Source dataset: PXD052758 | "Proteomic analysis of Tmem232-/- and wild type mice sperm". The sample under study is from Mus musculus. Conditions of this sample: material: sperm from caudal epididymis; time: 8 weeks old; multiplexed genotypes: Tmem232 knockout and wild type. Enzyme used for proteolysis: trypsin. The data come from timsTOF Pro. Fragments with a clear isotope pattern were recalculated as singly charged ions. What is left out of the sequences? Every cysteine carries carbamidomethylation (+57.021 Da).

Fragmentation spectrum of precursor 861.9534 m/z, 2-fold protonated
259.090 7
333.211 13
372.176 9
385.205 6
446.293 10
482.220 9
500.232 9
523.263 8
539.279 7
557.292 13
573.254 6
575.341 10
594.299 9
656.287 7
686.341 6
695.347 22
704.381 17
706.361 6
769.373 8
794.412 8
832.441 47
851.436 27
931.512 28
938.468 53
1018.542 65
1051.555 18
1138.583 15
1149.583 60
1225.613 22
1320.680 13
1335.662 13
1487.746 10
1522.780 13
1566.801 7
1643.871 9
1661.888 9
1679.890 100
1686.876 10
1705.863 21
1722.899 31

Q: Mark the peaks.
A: 333.211 = y3, 446.293 = y4, 575.341 = y5, 704.381 = y6, 832.441 = y7, 931.512 = y8, 1018.542 = y9, 1149.583 = y10, 1320.680 = y11, 1522.780 = y13, 385.205 = b4-H2O, 557.292 = b5-NH3, 1722.899 = prec, 372.176 = int EEI, 500.232 = int QEEI

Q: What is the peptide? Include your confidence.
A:
1. LSTTK(+43.01)MSVQEEIVSK	90%

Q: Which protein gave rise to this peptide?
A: Cysteine-rich secretory protein 1 (Crisp1, Q03401), residues 31 to 45.